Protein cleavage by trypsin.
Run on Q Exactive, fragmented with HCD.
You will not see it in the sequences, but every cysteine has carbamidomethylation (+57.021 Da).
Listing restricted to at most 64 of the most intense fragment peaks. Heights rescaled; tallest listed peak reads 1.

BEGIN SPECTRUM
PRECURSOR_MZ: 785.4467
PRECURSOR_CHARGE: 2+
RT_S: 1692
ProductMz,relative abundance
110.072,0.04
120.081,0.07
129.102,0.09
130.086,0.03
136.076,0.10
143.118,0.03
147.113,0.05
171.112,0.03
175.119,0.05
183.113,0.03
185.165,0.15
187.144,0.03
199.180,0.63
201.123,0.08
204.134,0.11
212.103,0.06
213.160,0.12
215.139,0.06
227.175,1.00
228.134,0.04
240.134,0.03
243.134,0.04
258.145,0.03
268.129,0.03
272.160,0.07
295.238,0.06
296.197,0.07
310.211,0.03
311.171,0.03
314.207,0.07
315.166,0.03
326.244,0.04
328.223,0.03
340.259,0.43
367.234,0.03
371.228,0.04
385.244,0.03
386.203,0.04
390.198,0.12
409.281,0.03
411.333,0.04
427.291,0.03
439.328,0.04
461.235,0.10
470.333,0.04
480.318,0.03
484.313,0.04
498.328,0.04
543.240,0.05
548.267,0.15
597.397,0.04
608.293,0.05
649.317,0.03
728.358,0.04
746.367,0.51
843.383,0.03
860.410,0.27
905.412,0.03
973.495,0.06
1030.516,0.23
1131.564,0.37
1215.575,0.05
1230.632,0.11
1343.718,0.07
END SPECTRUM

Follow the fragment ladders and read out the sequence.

A precursor at m/z 785.4467 with charge 2+ means a neutral mass of 1568.879 Da.

Take water plus a proton (19.018) as the start and read the y series from the C-terminus:
y1 147.113: +128.095 = K
y2 204.134: +57.021 = G
y(n) 390.198: +186.064 = a gap, perhaps W, or A + D, or E + G
y(n) 461.235: +71.037 = A
y(n) 548.267: +87.032 = S
y(n) 649.317: +101.050 = T
y(n) 746.367: +97.050 = P
y(n) 860.410: +114.043 = N
y(n) 973.495: +113.085 = L/I
y(n) 1030.516: +57.021 = G
y(n) 1131.564: +101.048 = T
y(n) 1230.632: +99.068 = V
y(n) 1343.718: +113.086 = L/I
Delta (MH+ - last y): 226.17 = tentatively L/I + L/I

b ions, from the N-terminus, starting at a proton (1.007):
b2 227.175: +226.168 = tentatively L/I + L/I
b3 340.259: +113.084 = L/I
b4 439.328: +99.069 = V
b6 597.397: +158.069 = a gap, perhaps A + S, or G + T

So far the sequence reads <gap 226.168>LVTGLNPTSA<gap 186.064>GK, with masses in place of the unread parts. L stands for leucine or isoleucine, which have the same mass.

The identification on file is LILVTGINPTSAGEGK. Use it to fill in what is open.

226.168 = LI (calculated 226.168)
186.064 = GE (calculated 186.064)
The peptide's calculated mass is 1568.877 Da.

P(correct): 0.99
Fragment annotation:
y1-H2O	129.102
y1-NH3	130.086
int GI-CO	143.118
y1	147.113
int GI	171.112
int VT-H2O	183.113
int LV-CO	185.165
a2	199.180
int VT	201.123
y2	204.134
int NP	212.103
int LV	213.160
b2	227.175
int IN	228.134
int VTG-H2O	240.134
int VTG	258.145
int TGI	272.160
int LVT-H2O	296.197
int LVT	314.207
y3-H2O	315.166
int ILV	326.244
b3	340.259
int LVTG	371.228
int TGIN	386.203
y4	390.198
a4	411.333
int ILVT	427.291
b4	439.328
y5	461.235
int PTSAGE	543.240
y6	548.267
b6	597.397
y7	649.317
y8-H2O	728.358
y8	746.367
y9-NH3	843.383
y9	860.410
y10	973.495
y11	1030.516
y12	1131.564
y13	1230.632
y14	1343.718